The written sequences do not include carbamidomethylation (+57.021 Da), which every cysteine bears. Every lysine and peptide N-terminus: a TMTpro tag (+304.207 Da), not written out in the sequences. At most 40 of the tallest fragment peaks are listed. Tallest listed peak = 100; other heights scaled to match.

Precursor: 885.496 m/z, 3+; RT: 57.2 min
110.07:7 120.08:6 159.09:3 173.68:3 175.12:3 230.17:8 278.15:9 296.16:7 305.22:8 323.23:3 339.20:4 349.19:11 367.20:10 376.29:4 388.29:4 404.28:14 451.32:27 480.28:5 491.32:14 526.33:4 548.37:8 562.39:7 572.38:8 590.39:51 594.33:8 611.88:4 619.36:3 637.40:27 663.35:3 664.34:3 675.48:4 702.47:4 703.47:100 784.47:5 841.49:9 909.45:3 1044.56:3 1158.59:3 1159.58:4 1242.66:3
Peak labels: 451.32: y1; 637.40: y2; 784.47: y3; 841.49: y4; 1158.59: y7; 404.28: b1; 491.32: b2; 590.39: b3; 703.47: b4; 572.38: b3-H2O; 376.29: a1; 562.39: a3; 675.48: a4; 278.15: int PPT-H2O; 296.16: int PPT; 367.20: int PPTA; 480.28: int PPTAL; 594.33: int PPTALN; 120.08: immonium F; 159.09: immonium W; 305.22: tag ion
Interpretation: VSVIPPTALNSIDSDGFWK [secure, 99%]
Modifications: only the fixed ones
Chemical formula: C110[13C]14H194N24[15N]4O35
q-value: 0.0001
Protein's organism: Mus musculus
Observed mass: 2653.466 Da
Residues the ladder does not order: P5-I12, D13-D15

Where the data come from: The sample originates from Mus musculus. Sample details: material: medial prefrontal cortex. Digestion enzyme: trypsin. Instrument | Orbitrap Fusion Lumos.